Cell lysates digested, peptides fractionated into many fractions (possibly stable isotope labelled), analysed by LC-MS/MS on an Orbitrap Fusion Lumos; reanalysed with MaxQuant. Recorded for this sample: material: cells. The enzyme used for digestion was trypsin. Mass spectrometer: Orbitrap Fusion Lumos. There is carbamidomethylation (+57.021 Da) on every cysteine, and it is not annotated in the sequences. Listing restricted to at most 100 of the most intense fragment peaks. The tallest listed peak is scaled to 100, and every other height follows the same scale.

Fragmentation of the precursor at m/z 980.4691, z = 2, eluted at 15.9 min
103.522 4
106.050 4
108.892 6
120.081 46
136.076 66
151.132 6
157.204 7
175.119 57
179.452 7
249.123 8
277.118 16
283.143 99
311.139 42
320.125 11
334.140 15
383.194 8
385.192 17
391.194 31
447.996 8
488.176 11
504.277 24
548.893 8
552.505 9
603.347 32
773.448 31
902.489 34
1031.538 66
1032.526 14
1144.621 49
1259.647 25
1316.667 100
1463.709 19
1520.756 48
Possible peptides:
* YFEGFGDIEEAVVITDR	secure, 99%
Modified residues: none; Elemental formula: C89H130N20O30; Calculated mass: 1958.9262 Da; Mass error: -1.3 ppm; Backbone bonds with an ion: 12 of 16; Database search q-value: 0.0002; Neutral mass: 1958.924 Da; Residues the ladder does not order: Y1-F2, G4-F5, A11-V12, T15-D16
Fragment annotation:
m/z 175.119: y1
m/z 391.194: y3
m/z 504.277: y4
m/z 603.347: y5
m/z 773.448: y7
m/z 902.489: y8
m/z 1031.538: y9
m/z 1144.621: y10
m/z 1259.647: y11
m/z 1316.667: y12
m/z 1520.756: y14
m/z 311.139: b2
m/z 283.143: a2
m/z 249.123: internal FE-CO
m/z 277.118: internal FE
m/z 320.125: internal FGD
m/z 334.140: internal FEG
m/z 120.081: imm F
m/z 136.076: imm Y